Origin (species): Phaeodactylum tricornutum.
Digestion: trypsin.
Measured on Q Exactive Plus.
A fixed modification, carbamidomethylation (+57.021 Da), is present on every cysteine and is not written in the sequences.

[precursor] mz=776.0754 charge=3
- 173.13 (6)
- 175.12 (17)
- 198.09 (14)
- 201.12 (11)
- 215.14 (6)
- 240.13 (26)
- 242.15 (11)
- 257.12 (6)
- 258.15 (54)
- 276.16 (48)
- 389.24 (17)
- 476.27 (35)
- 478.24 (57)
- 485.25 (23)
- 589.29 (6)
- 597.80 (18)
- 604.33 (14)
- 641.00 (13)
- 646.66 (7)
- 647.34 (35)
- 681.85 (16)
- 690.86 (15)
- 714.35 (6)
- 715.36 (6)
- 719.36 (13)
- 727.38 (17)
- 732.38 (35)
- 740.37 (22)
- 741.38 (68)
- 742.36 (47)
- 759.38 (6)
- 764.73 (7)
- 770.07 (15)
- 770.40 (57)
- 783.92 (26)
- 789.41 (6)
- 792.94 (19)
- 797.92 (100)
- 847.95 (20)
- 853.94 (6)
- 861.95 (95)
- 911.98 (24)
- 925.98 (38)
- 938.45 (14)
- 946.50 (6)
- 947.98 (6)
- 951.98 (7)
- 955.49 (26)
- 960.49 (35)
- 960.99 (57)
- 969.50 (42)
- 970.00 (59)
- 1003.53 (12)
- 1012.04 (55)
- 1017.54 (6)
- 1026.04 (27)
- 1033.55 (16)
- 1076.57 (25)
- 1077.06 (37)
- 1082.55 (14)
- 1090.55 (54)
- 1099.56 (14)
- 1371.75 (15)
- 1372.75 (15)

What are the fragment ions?
y2 +EK at 276.16 | y3 +L at 389.24 | y4 +S at 476.27 | y5 +Q at 604.33 | y9 at 1033.55 | y13 at 1371.75 | y15++ +GR at 792.94 | b4 at 485.25 | b8++ at 478.24 | b11++ +PAA at 597.80 | b12++ +V at 647.34 | b13++ +S at 690.86 | b14++ +T at 741.38 | b15++ +L at 797.92 | b16++ +Q at 861.95 | b17++ +Q at 925.98 | b18++ +S at 969.50 | b19++ +L at 1026.04 | b20++ +E at 1090.55 | y2-H2O at 258.15 | y6-NH3 at 715.36 | b8-NH3 at 938.45 | b11-NH3++ at 589.29 | b13-H2O++ at 681.85 | b15-NH3++ at 789.41 | b18-H2O++ at 960.49 | b18-NH3++ at 960.99 | prec-H2O+++ at 770.07 | prec-NH3+++ at 770.40 | int. SL-CO at 173.13 | int. SL at 201.12 | int. TL at 215.14 | int. PAA at 240.13 | int. LQ at 242.15 | int. QQ at 257.12 | b18++ isotope at 970.00 | y13 isotope at 1372.75

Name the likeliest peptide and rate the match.
  RQAEQEGRPAAVSTLQQSLEK (0.99)